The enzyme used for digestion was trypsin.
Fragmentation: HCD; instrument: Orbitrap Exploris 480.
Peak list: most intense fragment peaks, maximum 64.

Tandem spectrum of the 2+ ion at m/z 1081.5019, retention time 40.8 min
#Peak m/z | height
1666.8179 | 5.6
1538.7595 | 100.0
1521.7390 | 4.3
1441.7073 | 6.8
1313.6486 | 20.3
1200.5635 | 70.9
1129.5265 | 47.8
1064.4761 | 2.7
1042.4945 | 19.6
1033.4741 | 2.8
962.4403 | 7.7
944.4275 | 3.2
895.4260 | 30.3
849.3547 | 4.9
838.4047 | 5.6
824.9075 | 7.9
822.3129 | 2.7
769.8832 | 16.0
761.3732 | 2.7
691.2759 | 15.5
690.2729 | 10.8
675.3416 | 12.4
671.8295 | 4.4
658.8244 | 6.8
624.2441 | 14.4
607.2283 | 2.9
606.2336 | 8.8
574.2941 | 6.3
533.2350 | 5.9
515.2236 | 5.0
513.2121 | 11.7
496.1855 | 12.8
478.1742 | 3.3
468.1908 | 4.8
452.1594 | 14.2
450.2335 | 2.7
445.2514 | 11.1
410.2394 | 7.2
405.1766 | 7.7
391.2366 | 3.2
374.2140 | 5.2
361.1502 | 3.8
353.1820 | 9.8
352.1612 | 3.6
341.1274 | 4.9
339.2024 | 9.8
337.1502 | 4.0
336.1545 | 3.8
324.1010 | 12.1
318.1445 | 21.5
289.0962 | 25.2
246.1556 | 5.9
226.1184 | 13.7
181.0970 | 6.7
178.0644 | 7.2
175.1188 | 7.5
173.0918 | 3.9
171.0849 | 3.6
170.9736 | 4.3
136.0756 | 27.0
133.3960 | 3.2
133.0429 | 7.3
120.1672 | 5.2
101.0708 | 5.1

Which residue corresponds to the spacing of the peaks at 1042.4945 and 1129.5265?
Gap 87.0320: serine (S), residue mass 87.0320.

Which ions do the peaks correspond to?
175.1188 → y1+
246.1556 → y2+
374.2140 → y3+
445.2514 → y4+
574.2941 → y5+
675.3416 → y6+
838.4047 → y7+
895.4260 → y8+
1042.4945 → y9+
1129.5265 → y10+
1200.5635 → y11+
1313.6486 → y12+
1441.7073 → y13+
1538.7595 → y14+
769.8832 → y14++
1666.8179 → y15+
173.0918 → b2+
336.1545 → b3+
496.1855 → b4+
624.2441 → b5+
849.3547 → b7+
962.4403 → b8+
1033.4741 → b9+
1521.7390 → y14-NH3+
761.3732 → y14-NH3++
824.9075 → y15-H2O++
318.1445 → b3-H2O+
478.1742 → b4-H2O+
606.2336 → b5-H2O+
944.4275 → b8-H2O+
468.1908 → a4+
226.1184 → internal QP
289.0962 → internal C[+57.0215]Q
324.1010 → internal YC[+57.0215]
339.2024 → internal PQI
410.2394 → internal PQIA
452.1594 → internal YC[+57.0215]Q
101.0708 → imm. Q
133.0429 → imm. C(cam)
136.0756 → imm. Y

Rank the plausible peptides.
ATYC[+57.0215]QPQIASFGYTEAQAR (firm, 99%)

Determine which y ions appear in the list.
y1, y2, y3, y4, y5, y6, y7, y8, y9, y10, y11, y12, y13, y14 and y15.

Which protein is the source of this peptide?
Dihydrolipoyl dehydrogenase (lpdA, D6AWP2, Streptomyces albidoflavus), residues 349 to 367 (not unique: other genes encoding it, 1).

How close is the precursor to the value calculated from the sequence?
The error is -0.3 ppm relative to the theoretical m/z of 1081.5022.